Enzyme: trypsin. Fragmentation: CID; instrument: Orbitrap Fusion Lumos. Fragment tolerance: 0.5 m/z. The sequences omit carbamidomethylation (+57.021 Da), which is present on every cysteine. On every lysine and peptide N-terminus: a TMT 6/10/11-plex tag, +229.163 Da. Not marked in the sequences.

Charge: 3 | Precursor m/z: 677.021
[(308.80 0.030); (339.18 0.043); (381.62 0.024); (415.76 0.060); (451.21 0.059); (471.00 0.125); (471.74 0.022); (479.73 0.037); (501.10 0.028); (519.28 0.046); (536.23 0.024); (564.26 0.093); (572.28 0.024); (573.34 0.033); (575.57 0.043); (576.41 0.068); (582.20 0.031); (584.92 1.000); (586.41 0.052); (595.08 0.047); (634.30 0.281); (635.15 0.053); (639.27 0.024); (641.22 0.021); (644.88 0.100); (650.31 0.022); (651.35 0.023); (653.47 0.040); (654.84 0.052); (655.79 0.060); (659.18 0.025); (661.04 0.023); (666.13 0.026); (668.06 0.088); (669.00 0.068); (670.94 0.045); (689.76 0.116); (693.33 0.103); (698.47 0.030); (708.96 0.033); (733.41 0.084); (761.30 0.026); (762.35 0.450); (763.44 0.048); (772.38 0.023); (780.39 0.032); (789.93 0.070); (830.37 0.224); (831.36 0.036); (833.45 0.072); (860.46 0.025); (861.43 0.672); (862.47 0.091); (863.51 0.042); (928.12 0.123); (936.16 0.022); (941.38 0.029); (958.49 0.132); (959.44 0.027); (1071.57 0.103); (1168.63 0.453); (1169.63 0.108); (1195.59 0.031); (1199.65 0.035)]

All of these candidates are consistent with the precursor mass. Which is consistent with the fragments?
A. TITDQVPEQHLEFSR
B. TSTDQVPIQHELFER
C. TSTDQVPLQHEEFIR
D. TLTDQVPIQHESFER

Candidate B. b and y ions matched: 4 for A, 22 for B, 19 for C and 5 for D.

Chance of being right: 0.99
Annotated peaks:
y3 451.21
b7-H2O++ or y7-H2O++ 471.00
b3 519.28
y4 564.26
y9++ 584.92
b4 or y10++ 634.30
y11-NH3++ or y11-H2O++ 689.76
y5 693.33
y11++ 698.47
b11++ 733.41
b5 762.35
b5 13C 763.44
b12++ 789.93
y6 830.37
y6 13C 831.36
a6 833.45
b6 861.43
b6 13C 862.47
b14++ 928.12
y7 or b7 958.49
y8 or b8 1071.57
y9 1168.63
y9 13C 1169.63
b9 1199.65